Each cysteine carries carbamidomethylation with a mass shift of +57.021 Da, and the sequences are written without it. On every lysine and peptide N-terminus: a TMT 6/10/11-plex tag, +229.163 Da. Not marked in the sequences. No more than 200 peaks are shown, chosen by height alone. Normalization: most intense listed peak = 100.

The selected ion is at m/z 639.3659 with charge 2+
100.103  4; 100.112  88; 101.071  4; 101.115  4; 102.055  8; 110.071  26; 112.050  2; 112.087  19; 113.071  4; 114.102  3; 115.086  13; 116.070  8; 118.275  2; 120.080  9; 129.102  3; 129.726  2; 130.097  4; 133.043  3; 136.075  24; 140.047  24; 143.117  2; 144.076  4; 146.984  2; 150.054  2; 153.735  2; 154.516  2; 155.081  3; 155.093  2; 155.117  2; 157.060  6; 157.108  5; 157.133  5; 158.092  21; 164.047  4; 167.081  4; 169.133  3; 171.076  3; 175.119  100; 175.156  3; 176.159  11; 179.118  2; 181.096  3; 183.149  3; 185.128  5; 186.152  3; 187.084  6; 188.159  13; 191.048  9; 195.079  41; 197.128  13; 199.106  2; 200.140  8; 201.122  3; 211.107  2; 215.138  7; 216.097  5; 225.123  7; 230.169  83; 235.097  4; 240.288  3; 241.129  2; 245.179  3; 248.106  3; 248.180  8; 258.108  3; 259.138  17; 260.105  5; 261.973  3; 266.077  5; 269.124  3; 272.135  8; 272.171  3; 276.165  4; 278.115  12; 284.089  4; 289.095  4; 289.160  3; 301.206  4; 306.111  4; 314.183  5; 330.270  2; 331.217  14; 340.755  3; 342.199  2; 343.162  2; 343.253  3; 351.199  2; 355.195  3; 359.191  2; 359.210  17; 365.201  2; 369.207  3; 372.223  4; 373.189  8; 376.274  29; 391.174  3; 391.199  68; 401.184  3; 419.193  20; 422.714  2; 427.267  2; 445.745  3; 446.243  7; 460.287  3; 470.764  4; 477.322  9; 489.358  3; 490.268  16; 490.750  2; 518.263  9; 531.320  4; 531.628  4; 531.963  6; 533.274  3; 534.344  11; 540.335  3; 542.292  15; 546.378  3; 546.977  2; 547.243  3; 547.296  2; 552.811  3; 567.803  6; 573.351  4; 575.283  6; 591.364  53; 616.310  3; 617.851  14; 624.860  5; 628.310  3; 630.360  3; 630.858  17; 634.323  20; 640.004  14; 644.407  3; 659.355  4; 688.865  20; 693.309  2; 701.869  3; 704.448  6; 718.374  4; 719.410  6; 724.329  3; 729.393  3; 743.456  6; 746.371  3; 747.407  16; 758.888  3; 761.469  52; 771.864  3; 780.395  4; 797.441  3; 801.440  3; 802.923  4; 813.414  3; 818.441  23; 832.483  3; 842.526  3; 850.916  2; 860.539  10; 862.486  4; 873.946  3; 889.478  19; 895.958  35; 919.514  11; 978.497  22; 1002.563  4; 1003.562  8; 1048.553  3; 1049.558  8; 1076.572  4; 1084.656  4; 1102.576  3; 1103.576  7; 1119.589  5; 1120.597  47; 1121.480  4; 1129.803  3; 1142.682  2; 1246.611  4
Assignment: ESSTIAALTR, confident, 99%
Formula: C51[13C]4H97N14[15N]O19
Precursor error: -1.3 ppm
Intensity explained: 27%
Cleavages seen: 9 of 9
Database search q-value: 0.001
Protein: PX domain-containing protein (NEMVEDRAFT_v1g131959, A7SU94)
Position in protein: 55-64
Observed mass: 1276.717 Da
Peak assignments:
175.119 → y1+
276.165 → y2+
460.287 → y4+
531.320 → y5+
644.407 → y6+
832.483 → y8+
919.514 → y9+
359.210 → b1+
446.243 → b2+
533.274 → b3+
634.323 → b4+
747.407 → b5+
818.441 → b6+
889.478 → b7+
1002.563 → b8+
157.108 → y1-H2O+
158.092 → y1-NH3+
259.138 → y2-NH3+
372.223 → y3-NH3+
616.310 → b4-H2O+
729.393 → b5-H2O+
331.217 → a1+
719.410 → a5+
630.360 → precursor-H2O++
630.858 → precursor-NH3++
102.055 → immonium E
112.087 → immonium R-NH3
230.169 → whole tag

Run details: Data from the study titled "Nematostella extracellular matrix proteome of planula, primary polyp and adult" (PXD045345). Species of origin: Nematostella vectensis. Conditions of this sample: material: decellularized mesoglea (extracellular matrix). The protease here was trypsin. Instrument: Q Exactive.